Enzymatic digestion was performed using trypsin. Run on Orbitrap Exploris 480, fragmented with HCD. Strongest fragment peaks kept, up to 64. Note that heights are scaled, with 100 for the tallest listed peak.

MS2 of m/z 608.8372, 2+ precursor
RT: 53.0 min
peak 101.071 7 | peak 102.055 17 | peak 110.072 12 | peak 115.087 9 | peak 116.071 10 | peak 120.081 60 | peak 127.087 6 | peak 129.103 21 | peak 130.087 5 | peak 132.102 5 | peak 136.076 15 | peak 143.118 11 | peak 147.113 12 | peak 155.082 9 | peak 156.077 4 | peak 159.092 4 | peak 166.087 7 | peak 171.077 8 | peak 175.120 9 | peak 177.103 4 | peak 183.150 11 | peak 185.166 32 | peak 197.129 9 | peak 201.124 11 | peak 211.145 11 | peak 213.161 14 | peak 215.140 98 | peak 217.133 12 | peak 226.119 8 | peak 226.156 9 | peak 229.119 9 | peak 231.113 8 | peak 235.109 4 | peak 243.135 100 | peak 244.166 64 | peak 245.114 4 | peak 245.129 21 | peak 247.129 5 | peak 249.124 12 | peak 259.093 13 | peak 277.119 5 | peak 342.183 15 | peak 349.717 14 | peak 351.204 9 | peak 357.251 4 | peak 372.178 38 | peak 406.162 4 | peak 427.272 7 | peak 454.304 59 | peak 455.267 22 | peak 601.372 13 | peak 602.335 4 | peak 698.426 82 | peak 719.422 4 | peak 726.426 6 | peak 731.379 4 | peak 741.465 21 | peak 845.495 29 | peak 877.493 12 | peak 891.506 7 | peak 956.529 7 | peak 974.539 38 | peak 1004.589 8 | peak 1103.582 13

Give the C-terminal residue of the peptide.
Lysine, symbol K.

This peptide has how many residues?
Its length is 10 residues.

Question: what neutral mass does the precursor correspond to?
1215.660 Da, which is the difference m/z − 1.00728 multiplied by 2.

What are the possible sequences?
#1 LEEFPFPLPK (99%)

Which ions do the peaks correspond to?
102.055: E immonium, 120.081: F immonium, 129.103: y1-18, 130.087: y1-17, 147.113: y1, 183.150: internal-PL-28, 211.145: internal-PL, 215.140: a2, 217.133: internal-FP-28, 226.156: y2-18, 243.135: b2, 244.166: y2, 245.129: internal-FP, 249.124: internal-EF-28, 259.093: internal-EE, 277.119: internal-EF, 342.183: internal-PFP, 349.717: y6^2+, 357.251: y3, 372.178: b3, 406.162: internal-EEF, 454.304: y4, 455.267: internal-PFPL, 601.372: y5, 698.426: y6, 845.495: y7, 956.529: y8-18, 974.539: y8, 1103.582: y9

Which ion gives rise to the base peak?
The peak at m/z 243.135 belongs to b2, i.e. the first 2 residues (LE), charge 1+.